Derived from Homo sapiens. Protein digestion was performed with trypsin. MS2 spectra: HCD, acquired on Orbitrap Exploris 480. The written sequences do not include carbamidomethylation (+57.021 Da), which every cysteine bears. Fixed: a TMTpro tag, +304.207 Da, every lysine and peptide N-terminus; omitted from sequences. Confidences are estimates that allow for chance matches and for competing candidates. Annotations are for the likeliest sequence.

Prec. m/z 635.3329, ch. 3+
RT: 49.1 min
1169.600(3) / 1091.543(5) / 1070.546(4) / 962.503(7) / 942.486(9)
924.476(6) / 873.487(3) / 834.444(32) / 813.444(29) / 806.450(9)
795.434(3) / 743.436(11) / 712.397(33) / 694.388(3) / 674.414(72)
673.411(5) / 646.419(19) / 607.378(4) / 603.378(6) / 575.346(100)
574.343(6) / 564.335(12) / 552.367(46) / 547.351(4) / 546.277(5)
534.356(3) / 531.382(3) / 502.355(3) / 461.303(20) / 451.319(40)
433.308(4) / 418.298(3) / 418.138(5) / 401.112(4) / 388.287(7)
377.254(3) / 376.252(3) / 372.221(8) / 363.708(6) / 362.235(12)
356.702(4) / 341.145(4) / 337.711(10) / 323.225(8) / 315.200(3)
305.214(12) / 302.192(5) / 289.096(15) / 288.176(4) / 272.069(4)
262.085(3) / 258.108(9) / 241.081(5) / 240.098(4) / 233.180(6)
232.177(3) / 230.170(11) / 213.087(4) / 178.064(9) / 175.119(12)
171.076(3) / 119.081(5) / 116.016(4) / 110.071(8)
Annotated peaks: 451.319 -> y1+, 552.367 -> y2+, 712.397 -> y3+, 356.702 -> y3++, 813.444 -> y4+, 942.486 -> y5+, 1070.546 -> y6+, 362.235 -> b1+, 461.303 -> b2+, 575.346 -> b3+, 674.414 -> b4+, 834.444 -> b5+, 962.503 -> b6+, 1091.543 -> b7+, 534.356 -> y2-H2O+, 694.388 -> y3-H2O+, 795.434 -> y4-H2O+, 924.476 -> y5-H2O+, 433.308 -> a2+, 547.351 -> a3+, 646.419 -> a4+, 806.450 -> a5+, 240.098 -> internal QE-H2O, 258.108 -> internal QE, 262.085 -> internal TC, 289.096 -> internal CQ, 418.138 -> internal CQE, 305.214 -> whole tag
Assignment: GVNVCQETCTK, probability 99%
Molecular formula: C66[13C]14H136N18[15N]4O26S2; Theoretical neutral mass: 1902.9789 Da; Matched intensity: 71%; Bonds covered: 10 of 10; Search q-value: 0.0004; Species: Homo sapiens